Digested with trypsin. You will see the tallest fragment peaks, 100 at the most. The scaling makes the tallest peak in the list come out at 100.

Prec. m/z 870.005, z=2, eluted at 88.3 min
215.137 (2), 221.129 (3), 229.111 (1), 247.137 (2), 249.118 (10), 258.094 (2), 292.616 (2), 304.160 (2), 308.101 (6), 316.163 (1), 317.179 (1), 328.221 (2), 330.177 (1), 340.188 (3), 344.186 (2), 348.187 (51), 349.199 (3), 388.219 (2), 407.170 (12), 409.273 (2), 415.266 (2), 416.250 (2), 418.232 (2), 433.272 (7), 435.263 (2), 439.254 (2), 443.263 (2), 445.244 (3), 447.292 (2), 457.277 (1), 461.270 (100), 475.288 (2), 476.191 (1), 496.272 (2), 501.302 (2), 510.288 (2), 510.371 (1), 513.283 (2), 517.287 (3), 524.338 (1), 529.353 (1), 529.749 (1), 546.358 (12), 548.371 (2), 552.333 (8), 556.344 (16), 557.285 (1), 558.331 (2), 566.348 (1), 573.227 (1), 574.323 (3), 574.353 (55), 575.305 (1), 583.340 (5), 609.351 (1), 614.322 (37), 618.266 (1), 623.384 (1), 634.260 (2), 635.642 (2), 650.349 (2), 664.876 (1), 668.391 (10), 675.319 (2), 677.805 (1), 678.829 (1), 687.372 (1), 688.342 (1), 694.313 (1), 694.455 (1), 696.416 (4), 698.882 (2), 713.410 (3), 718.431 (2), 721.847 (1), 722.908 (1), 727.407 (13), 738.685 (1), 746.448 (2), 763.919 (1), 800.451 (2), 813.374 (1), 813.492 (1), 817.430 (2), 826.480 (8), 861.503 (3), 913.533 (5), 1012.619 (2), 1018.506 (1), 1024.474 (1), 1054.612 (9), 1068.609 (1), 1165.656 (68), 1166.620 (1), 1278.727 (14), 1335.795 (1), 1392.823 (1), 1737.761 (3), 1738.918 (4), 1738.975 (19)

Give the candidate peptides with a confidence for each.
TFVIIPELVLPNREV
Confidence: confident

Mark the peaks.
614.322 = y5, 727.407 = y6, 826.480 = y7, 1068.609 = y9, 1165.656 = y10, 583.340 = y10^2+, 1278.727 = y11, 696.416 = y12^2+, 348.187 = b3, 461.270 = b4, 574.353 = b5, 800.451 = b7, 913.533 = b8, 1012.619 = b9, 574.323 = y10-H2O^2+, 330.177 = b3-H2O, 443.263 = b4-H2O, 556.344 = b5-H2O, 221.129 = a2, 861.503 = parent-NH3^2+, 340.188 = internal IPE, 439.254 = internal PELV, 552.333 = internal PELVL

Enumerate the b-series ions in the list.
b3, b4, b5, b7, b8 and b9.